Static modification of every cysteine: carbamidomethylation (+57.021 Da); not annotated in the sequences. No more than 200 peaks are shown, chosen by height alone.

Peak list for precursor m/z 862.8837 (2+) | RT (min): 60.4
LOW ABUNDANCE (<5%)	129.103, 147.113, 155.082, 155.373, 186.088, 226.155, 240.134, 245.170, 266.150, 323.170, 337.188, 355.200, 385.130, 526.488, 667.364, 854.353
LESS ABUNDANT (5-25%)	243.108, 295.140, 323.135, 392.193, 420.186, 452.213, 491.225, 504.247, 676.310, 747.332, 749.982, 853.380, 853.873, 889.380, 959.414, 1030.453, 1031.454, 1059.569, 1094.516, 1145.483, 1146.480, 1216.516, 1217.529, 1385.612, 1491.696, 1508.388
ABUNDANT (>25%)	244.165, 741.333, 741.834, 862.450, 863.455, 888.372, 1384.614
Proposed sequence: QGGPPAADAAGPDDMEPK via the M+1 peak (high)
Intensity explained: 67% | From protein: Sarcospan (SSPN, Q14714) | Position in protein: 13-30 | Observed mass: 1723.753 Da (M+1 peak)
Annotation: 147.113 = y1, 244.165 = y2, 504.247 = y4, 888.372 = y8, 959.414 = y9, 1030.453 = y10, 1145.483 = y11, 1216.516 = y12, 1384.614 = y14, 741.333 = y15²⁺, 186.088 = b2, 243.108 = b3, 129.103 = y1-H2O, 226.155 = y2-H2O, 355.200 = y3-H2O, 323.135 = b4-NH3, 420.186 = b5-NH3, 491.225 = b6-NH3, 676.310 = b8-H2O, 747.332 = b9-H2O, 853.380 = precursor-H2O²⁺, 155.082 = internal-GP, 240.134 = internal-PAA, 266.150 = internal-PPA, 323.170 = internal-GPPA, 337.188 = internal-PPAA, 452.213 = internal-PPAAD, 245.170 = y2 iso1, 741.834 = y15²⁺ iso1, 889.380 = y8 iso1, 1031.454 = y10 iso1, 1146.480 = y11 iso1, 1217.529 = y12 iso1, 1385.612 = y14 iso1

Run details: The origin of the sample is Homo sapiens. Sample conditions: material: omental adipose tissue; method: label-free, Q Exactive. The sample was digested using trypsin. The method of fragmentation was HCD.